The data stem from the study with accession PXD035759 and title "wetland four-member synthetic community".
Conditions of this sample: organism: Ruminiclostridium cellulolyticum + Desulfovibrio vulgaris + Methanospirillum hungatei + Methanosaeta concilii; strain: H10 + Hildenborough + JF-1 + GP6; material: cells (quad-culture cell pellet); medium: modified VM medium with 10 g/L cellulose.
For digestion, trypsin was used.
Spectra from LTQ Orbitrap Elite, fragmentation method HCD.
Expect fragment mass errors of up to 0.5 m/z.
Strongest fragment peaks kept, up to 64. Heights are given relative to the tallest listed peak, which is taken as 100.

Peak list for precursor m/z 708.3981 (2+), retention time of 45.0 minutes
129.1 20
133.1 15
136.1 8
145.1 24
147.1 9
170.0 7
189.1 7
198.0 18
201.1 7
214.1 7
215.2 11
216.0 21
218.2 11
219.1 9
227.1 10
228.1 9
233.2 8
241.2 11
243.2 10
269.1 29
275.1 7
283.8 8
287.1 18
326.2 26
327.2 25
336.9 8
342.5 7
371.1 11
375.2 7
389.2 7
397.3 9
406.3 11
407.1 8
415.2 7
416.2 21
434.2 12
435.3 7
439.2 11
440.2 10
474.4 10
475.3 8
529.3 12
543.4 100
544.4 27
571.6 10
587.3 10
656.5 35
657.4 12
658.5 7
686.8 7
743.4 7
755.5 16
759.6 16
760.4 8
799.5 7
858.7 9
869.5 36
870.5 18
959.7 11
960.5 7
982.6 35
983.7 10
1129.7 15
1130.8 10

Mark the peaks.
y1 = 147.1, y2 = 218.2, y5 = 543.4, y6 = 656.5, y7 = 755.5, y8 = 869.5, y9 = 982.6, y10 = 1129.7, b3 = 216.0, b4 = 287.1, b5 = 434.2, y1-H2O = 129.1, y2-NH3 = 201.1, b3-H2O = 198.0, b4-H2O = 269.1, b5-H2O = 416.2, b6-H2O = 529.3, b8-NH3 = 743.4, a5 = 406.3, y5 isotope = 544.4, y6 isotope = 657.4, y8 isotope = 870.5, y9 isotope = 983.7, y10 isotope = 1130.8

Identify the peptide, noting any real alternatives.
GGTAFINVIPEVAK
Probability correct: 99%

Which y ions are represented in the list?
y1, y2, y5, y6, y7, y8, y9 and y10.

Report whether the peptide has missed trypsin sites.
Zero.